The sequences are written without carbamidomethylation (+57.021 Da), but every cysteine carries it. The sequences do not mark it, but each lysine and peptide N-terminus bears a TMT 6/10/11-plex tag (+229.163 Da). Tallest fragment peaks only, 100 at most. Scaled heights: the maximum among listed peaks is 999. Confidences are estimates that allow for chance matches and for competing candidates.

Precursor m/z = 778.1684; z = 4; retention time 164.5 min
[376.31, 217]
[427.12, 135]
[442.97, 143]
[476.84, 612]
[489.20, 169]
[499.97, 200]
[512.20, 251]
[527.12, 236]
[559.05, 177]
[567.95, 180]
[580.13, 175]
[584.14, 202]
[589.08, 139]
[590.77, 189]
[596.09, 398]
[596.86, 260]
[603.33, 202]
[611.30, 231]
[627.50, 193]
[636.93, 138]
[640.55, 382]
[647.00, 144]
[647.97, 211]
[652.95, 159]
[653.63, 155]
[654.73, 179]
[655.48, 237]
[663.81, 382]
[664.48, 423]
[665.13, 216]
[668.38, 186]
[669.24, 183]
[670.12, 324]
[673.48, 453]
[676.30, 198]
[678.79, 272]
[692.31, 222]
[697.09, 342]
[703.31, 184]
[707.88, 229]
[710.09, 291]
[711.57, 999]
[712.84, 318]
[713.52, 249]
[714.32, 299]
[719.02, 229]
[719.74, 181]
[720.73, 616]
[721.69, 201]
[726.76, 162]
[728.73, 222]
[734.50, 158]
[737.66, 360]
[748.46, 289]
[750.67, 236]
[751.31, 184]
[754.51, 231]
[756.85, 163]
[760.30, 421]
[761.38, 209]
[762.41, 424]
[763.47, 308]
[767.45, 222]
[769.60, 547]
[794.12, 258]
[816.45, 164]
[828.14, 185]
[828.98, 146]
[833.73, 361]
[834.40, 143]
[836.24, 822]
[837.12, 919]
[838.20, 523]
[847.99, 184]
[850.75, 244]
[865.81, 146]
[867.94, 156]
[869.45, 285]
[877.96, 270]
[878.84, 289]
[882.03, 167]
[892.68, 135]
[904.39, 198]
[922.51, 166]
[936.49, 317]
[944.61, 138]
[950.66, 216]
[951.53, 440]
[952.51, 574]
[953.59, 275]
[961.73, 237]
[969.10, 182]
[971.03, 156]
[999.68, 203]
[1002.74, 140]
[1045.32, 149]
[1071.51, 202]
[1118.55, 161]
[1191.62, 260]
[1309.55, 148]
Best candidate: DGALSPVELQSLFSVFPAAPWGPELPR (confidence 99%)
Mods: only the fixed ones
Theoretical neutral mass: 3108.6487 Da
Explained intensity: 16%
Cleavages seen: 11 of 26
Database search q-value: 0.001
Protein match: Mitochondrial Rho GTPase 2 (RHOT2, Q8IXI1)
Location: 321-347
Organism: Homo sapiens
Annotation: 596.09 y11++ | 611.30 y5+ | 668.38 y6+ | 673.48 b5+ | 719.02 y13++ | 762.41 y14++ | 794.12 b13++ | 836.24 y15++ | 869.45 b7+ | 892.68 y16++ | 936.49 y17++ | 951.53 y8+

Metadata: This sample is of Homo sapiens origin. Proteins were cut into peptides with trypsin. Instrument and fragmentation method: Orbitrap Fusion Lumos, CID. Expect fragment mass errors of up to 0.5 m/z.